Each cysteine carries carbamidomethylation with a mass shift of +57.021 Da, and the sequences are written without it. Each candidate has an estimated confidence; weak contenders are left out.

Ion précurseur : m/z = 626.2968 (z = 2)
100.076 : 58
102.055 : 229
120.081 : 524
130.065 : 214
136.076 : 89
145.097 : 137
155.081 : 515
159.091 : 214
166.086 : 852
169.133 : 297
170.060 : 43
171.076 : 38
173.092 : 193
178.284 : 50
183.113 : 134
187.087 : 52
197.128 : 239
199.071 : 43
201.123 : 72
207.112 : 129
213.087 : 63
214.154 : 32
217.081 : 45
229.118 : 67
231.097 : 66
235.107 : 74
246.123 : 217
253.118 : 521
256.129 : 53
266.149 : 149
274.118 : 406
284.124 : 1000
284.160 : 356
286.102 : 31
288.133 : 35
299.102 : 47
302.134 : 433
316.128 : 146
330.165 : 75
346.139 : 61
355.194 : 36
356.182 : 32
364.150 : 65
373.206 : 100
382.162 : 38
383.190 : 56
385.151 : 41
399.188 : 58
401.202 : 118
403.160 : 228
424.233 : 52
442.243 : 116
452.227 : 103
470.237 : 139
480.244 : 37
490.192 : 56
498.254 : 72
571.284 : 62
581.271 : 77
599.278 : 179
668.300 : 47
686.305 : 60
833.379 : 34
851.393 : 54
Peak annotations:
* 166.09 = y1 +F
* 253.12 = y2 +S
* 382.16 = y3 +E
* 851.39 = y7
* 173.09 = b2 +AT
* 302.13 = b3 +E
* 401.20 = b4 +V
* 498.25 = b5 +P
* 235.11 = y2-H2O
* 364.15 = y3-H2O
* 833.38 = y7-H2O
* 155.08 = b2-H2O
* 284.12 = b3-H2O
* 383.19 = b4-H2O
* 480.24 = b5-H2O
* 145.10 = a2
* 373.21 = a4
* 169.13 = internal VP-CO
* 197.13 = internal VP
* 199.07 = internal ES-H2O
* 201.12 = internal EV-CO
* 213.09 = internal TE-H2O
* 217.08 = internal ES
* 229.12 = internal EV
* 231.10 = internal TE
* 246.12 = internal SW-CO
* 266.15 = internal PVS-H2O
* 274.12 = internal SW
* 284.16 = internal PVS
* 288.13 = internal WE-CO
* 316.13 = internal WE
* 330.17 = internal TEV
* 385.15 = internal SWE-H2O
* 403.16 = internal SWE
* 470.24 = internal PVSW
* 490.19 = internal SWES
* 599.28 = internal PVSWE
* 102.06 = immonium E
* 120.08 = immonium F
* 159.09 = immonium W
Ranking:
* ATEVPVSWESF (prob. 0.99)
Mods: none
Chemical formula: C58H82N12O19
Mass error: -2.3 ppm
Matched intensity: 83%
Cleavages seen: 7 of 10
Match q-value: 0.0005
Termini: one end was not made by the enzyme

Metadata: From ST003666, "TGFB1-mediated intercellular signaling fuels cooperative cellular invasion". The biological source of the sample is Homo sapiens. Enzyme used for proteolysis: trypsin. Note that the data were acquired on Thermo Orbitrap Fusion Lumos Tribrid with HCD fragmentation.